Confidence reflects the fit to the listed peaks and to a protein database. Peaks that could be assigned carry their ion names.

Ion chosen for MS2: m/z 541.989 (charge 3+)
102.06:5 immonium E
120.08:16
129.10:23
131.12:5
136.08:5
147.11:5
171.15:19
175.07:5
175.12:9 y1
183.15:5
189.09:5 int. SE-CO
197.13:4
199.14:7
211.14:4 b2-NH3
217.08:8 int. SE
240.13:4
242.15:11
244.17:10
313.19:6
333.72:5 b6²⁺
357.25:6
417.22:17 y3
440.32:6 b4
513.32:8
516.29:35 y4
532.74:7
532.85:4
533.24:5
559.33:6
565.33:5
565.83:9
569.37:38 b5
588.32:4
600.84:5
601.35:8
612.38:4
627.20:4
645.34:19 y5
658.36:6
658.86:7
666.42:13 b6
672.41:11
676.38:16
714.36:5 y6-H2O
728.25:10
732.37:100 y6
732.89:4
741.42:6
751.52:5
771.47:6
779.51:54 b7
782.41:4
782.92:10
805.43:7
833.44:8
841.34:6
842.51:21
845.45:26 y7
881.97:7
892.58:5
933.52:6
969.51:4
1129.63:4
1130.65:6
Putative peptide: KVIVEPLISEVNQR [0.99]
Modified residues: none
Monoisotopic mass: 1622.9356 Da
Cleavages seen: 9 of 13
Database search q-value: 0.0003
Source protein: Heterodisulfide reductase subunit A (SAMN02745219_00975, A0A1M6DMM5)
Neutral mass: 1622.945 Da
Cleavage: one end was not made by the enzyme
Residues whose order the peaks leave open: K1-V4, N12-Q13

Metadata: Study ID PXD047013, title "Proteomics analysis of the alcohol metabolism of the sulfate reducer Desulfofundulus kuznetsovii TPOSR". Sample: Desulfofundulus sp. TPOSR. Enzymatic digestion was performed using trypsin. Spectra were acquired by HCD fragmentation; the instrument was Orbitrap Exploris 480.